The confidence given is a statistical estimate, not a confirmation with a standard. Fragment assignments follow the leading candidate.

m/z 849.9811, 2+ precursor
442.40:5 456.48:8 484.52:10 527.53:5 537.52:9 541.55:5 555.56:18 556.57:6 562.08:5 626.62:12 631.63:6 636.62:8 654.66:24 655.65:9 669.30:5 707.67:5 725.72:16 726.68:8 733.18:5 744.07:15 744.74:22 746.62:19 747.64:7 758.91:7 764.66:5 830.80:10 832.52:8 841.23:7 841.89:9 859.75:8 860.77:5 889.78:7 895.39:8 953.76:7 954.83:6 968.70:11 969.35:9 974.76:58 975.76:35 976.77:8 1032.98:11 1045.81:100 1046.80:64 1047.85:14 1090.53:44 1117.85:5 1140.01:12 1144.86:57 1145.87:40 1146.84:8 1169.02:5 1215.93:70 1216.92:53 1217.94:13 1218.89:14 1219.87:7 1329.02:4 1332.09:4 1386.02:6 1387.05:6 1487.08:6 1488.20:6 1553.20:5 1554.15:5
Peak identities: y5 631.63, y6 746.62, y7 859.75, y8 974.76, y9 1045.81, y10 1144.86, y11 1215.93, y12 1329.02, y13 1386.02, y14 1487.08, y14²⁺ 744.07, b5 484.52, b6 555.56, b7 654.66, b8 725.72, b10 953.76, b15 1553.20, b6-H2O 537.52, b7-H2O 636.62, b8-H2O 707.67, a5 456.48, a6 527.53, a7 626.62, p-H2O²⁺ 841.23, b6 13C 556.57, b7 13C 655.65, b8 13C 726.68, y6 13C 747.64, y7 13C 860.77, y8 13C 975.76, y9 13C 1046.80, y10 13C 1145.87, y11 13C 1216.92, y13 13C 1387.05, y14 13C 1488.20
Candidates, best first:
#1 LVTGIAVADIDEELLK (0.99)
PTMs: none
Chemical formula: C76H131N17O26
Theoretical neutral mass: 1697.9451 Da
Mass error: +1.5 ppm
Matched intensity: 72%
Precursor neutral mass: 1697.948 Da
Residues the ladder does not order: L1-V2, E12-L15

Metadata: Species: Selaginella moellendorffii. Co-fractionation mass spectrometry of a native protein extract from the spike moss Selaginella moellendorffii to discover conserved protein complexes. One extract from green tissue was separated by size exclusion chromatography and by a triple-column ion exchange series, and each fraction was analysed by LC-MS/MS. The sample: run type: fraction series; material: green tissue; extract: native protein extract, size exclusion chromatography; fraction: SEC fraction 26. Protein digestion was performed with trypsin. The measurements were made on Orbitrap Fusion Lumos. Fragment masses are of low resolution, good to about 0.5 m/z.